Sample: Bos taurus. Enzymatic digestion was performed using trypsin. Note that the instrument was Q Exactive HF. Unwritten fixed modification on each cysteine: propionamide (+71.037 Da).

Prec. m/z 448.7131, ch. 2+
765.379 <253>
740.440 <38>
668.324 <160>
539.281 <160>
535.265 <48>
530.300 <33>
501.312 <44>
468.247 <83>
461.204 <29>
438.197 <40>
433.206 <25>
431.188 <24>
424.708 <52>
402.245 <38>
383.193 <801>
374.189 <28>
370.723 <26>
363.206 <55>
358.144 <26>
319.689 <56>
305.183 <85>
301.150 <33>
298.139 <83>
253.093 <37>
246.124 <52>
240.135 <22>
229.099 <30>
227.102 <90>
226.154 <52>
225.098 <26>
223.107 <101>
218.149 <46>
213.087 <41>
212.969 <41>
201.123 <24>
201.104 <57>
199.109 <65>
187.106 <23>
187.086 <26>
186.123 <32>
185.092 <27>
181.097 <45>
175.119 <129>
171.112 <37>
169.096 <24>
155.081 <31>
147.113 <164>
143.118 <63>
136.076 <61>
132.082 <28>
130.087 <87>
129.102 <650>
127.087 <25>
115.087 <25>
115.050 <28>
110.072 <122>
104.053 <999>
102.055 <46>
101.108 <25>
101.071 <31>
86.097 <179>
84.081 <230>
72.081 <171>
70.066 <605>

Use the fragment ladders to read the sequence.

The neutral mass calculated from the precursor m/z 448.7131 and charge 2+ is 895.412 Da.

y ladder (C-terminus first), start = water + proton (19.018):
y1 147.113: +128.095 = K
y2 218.149: +71.036 = A
y3 305.183: +87.034 = S
y4 468.247: +163.064 = Y
y5 539.281: +71.034 = A
y6 668.324: +129.043 = E
y7 765.379: +97.055 = P
Between the last y ion and the whole peptide (MH+): 131.04 = M

b-ion ladder, read starting at the N-terminus, from a single proton (1.007):
b2 229.099: +228.092 = possibly D + L/I, or E + V, or M + P, or N + N (order not shown)
b3 358.144: +129.045 = E

We match the spectrum to MPEAYSAK, calculated mass 895.411 Da.

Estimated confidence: 0.99
Peak labels:
  147.113 y1
  218.149 y2
  305.183 y3
  468.247 y4
  539.281 y5
  668.324 y6
  765.379 y7
  383.193 y7^2
  229.099 b2
  358.144 b3
  129.102 y1-H2O
  130.087 y1-NH3
  201.123 y2-NH3
  374.189 y7-H2O^2
  201.104 a2
  199.109 internal-PE-CO
  227.102 internal-PE
  298.139 internal-PEA
  461.204 internal-PEAY
  70.066 immonium P
  84.081 immonium K-NH3
  101.108 immonium K
  102.055 immonium E
  104.053 immonium M
  136.076 immonium Y